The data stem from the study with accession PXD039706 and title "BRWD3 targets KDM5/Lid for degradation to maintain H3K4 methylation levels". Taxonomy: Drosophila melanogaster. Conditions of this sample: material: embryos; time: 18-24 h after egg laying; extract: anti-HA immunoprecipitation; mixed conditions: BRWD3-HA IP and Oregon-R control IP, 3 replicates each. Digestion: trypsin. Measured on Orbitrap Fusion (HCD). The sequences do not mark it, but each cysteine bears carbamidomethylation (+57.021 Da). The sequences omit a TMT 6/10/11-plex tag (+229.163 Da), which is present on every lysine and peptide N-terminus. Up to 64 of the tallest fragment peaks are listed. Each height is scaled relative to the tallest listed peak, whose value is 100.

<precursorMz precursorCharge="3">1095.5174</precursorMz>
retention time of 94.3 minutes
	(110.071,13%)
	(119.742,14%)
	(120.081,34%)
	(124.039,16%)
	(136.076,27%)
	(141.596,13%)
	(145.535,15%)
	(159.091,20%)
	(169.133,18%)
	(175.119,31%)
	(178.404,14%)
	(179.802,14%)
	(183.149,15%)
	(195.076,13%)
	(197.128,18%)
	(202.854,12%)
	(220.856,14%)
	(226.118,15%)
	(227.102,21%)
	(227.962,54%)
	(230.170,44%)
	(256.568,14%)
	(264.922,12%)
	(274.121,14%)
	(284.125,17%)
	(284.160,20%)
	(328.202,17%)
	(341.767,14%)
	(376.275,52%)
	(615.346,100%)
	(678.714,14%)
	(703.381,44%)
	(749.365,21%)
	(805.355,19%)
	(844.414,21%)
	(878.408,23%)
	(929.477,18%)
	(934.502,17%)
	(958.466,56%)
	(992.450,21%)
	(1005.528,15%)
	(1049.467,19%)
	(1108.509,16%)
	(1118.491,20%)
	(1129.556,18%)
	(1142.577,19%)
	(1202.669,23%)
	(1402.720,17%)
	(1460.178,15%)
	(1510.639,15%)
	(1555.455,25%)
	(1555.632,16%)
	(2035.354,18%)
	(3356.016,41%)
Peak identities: 120.081 immonium F, 175.119 y1, 230.170 tag ion, 615.346 y5, 749.365 b4, 844.414 y7, 878.408 b5, 992.450 b6, 1049.467 b7, 1118.491 b8-H2O, 1142.577 y10, 1402.720 y12, 1510.639 b11
Best candidate: QDFEENGSMENVCLFLNLANDPTIER, probability 0.90
PTMs: only the fixed ones
Error: -0.7 ppm
Explained intensity: 31%
Bonds covered: 10 of 25
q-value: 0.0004
Protein: V-type proton ATPase subunit B (Vha55, P31409)
Position in protein: 226-251
Species: Drosophila melanogaster
Observed mass: 3283.530 Da